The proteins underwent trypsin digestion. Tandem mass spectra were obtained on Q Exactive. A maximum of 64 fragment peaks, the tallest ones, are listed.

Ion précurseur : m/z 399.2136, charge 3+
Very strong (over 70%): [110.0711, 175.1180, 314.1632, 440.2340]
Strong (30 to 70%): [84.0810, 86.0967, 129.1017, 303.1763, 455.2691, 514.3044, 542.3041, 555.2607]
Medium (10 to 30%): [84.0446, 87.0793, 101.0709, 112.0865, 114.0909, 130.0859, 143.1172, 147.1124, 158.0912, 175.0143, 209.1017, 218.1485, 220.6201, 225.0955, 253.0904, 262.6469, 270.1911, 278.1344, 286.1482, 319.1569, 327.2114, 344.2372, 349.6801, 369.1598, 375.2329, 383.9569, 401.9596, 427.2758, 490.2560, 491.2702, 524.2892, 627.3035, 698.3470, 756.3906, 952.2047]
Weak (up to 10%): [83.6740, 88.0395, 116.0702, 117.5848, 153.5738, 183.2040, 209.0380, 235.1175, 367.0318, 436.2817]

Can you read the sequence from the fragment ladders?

The precursor ion (m/z 399.2136, charge 3+) has a neutral mass of 1194.619 Da.

y series (read from the C-terminus; start 19.018, water plus a proton):
y1 175.1180: +156.1002 = R
y2 303.1763: +128.0583 = Q
y3 440.2340: +137.0577 = H
y4 555.2607: +115.0267 = D
Delta mass, final y ion to intact peptide (MH+): 640.37 = a stretch of undetermined residues

Reading the b ions from the N-terminus, with a proton (1.007) as the start:
b2 270.1911: +269.1838 = a gap consistent with L/I + R
b3 327.2114: +57.0203 = G
b4 455.2691: +128.0577 = Q
b5 542.3041: +87.0350 = S
b7 756.3906: +214.0865 = a gap consistent with D + V
The gap from the last b ion to the whole peptide (MH+, less water) is 421.23, which corresponds to a stretch of undetermined residues

Joining the ladders at b 542.3041 and y 555.2607: 99.07 = V

These steps get as far as (269.1838 Da)GQSVDHQR, leaving the gaps open.

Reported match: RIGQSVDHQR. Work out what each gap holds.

The gap of 269.1838 is RI, calculated 269.185.
The whole peptide comes to 1194.622 Da, against 1194.619 measured.

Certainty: 0.99
Labelled peaks: 84.0446 is immonium Q-NH3; 86.0967 is immonium L/I; 88.0395 is immonium D; 101.0709 is immonium Q; 110.0711 is immonium H; 112.0865 is immonium R-NH3; 158.0912 is y1-NH3; 175.1180 is y1; 220.6201 is y3²⁺; 225.0955 is DH-CO internal; 253.0904 is DH internal; 262.6469 is b5-H2O²⁺; 270.1911 is b2; 278.1344 is y4²⁺; 286.1482 is y2-NH3; 303.1763 is y2; 319.1569 is y5-NH3²⁺; 327.2114 is b3; 427.2758 is a4; 440.2340 is y3; 455.2691 is b4; 514.3044 is a5; 524.2892 is b5-H2O; 542.3041 is b5; 555.2607 is y4; 756.3906 is b7